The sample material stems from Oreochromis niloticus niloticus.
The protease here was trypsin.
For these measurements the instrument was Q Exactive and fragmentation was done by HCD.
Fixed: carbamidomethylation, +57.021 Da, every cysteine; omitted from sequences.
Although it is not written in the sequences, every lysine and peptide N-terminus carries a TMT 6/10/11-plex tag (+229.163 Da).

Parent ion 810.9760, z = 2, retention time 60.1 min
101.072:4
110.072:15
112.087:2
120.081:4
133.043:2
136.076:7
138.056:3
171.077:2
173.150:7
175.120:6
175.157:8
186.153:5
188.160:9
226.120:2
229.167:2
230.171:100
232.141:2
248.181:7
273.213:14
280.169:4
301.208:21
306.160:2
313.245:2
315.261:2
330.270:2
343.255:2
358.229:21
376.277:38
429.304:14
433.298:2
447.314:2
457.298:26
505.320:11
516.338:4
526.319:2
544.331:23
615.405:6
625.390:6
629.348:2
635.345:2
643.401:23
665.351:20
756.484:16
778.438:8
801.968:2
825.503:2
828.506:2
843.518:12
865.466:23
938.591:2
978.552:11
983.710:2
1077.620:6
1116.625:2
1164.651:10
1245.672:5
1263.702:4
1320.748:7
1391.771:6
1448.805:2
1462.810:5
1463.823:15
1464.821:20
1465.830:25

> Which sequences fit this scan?
AGVSVLSLCEK
Match probability: 99%

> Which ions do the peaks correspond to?
376.277 y1 +K, 505.320 y2 +E, 665.351 y3 +C, 778.438 y4 +L, 865.466 y5 +S, 978.552 y6 +L, 1077.620 y7 +V, 1164.651 y8 +S, 1320.748 y10 +GV, 301.208 b1 +A, 358.229 b2 +G, 457.298 b3 +V, 544.331 b4 +S, 643.401 b5 +V, 756.484 b6 +L, 843.518 b7 +S, 1116.625 b9 +LC, 1245.672 b10 +E, 526.319 b4-H2O, 625.390 b5-H2O, 825.503 b7-H2O, 938.591 b8-H2O, 273.213 a1, 429.304 a3, 516.338 a4, 615.405 a5, 801.968 p-H2O^2+, 133.043 C(cam) immonium, 230.171 whole tag